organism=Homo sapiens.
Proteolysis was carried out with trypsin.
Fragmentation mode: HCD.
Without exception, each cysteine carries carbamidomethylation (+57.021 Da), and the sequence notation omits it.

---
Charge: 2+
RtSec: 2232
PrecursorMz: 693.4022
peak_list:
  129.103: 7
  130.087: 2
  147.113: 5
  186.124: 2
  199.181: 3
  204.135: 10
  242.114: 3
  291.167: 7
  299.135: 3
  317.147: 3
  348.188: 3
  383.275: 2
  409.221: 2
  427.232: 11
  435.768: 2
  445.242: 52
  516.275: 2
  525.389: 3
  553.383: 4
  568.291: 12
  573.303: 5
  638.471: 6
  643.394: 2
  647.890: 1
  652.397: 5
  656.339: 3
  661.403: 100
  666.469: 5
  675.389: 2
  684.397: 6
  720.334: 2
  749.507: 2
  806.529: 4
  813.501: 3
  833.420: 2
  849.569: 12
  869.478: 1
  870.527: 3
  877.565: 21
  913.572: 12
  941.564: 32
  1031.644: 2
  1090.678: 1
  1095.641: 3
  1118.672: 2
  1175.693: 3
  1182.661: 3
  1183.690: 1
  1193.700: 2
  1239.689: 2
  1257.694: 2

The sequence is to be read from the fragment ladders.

In neutral form, the 2+ precursor at m/z 693.4022 has a mass of 1384.790 Da.

Start at 19.018 (water plus a proton) and follow the y series from the C-terminus:
y1 147.113: +128.095 = K
y2 204.135: +57.022 = G
y3 291.167: +87.032 = S
y4 348.188: +57.021 = G
y5 445.242: +97.054 = P
y6 516.275: +71.033 = A
y7 573.303: +57.028 = G
y8 720.334: +147.031 = M(+15.99)
y9 833.420: +113.086 = L/I
Between the last y ion and the whole peptide (MH+): 552.38 = residues left unassigned

Starting from a proton (1.007), the b series reads from the N-terminus:
b? 383.275: +382.268 = residues left unassigned
b? 553.383: +170.108 = a gap that fits A + V, or G + L/I (order open)
b? 666.469: +113.086 = L/I
b? 813.501: +147.032 = M(+15.99)
b? 870.527: +57.026 = G
b? 941.564: +71.037 = A
b? 1095.641: +154.077 = a gap that fits G + P (order open)
b? 1182.661: +87.020 = S
b? 1239.689: +57.028 = G
From the final b ion to the whole peptide (MH+ minus water): 128.10 = K

Together the steps give [382.268 Da][170.108 Da]LM[+15.9949]GAPGSGK, with each open stretch written as its mass. I and L are not distinguished.

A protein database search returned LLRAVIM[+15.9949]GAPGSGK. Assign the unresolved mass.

The gap of 382.268 is LLR, calculated 382.269.
The gap of 170.108 is AV, calculated 170.106.
Peptide mass: 1384.786 Da (calculated).

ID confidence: 99%
Explained peaks:
ion	m/z
y1-H2O	129.103
y1-NH3	130.087
y1	147.113
y2-H2O	186.124
a2	199.181
y2	204.135
internal PGS	242.114
y3	291.167
internal PGSG	299.135
y4	348.188
b3	383.275
y5-H2O	427.232
b8 2+	435.768
y5	445.242
y6	516.275
a5	525.389
b5	553.383
y7	573.303
a6	638.471
y8-CH4SO	656.339
precursor-CH4SO 2+	661.403
b6	666.469
precursor-H2O 2+	684.397
y8	720.334
b7-CH4SO	749.507
b8-CH4SO	806.529
b7	813.501
y9	833.420
b8	870.527
b9-CH4SO	877.565
a9	913.572
b9	941.564
b11-CH4SO	1031.644
b11	1095.641
b12-CH4SO	1118.672
b13-CH4SO	1175.693
b12	1182.661
b13	1239.689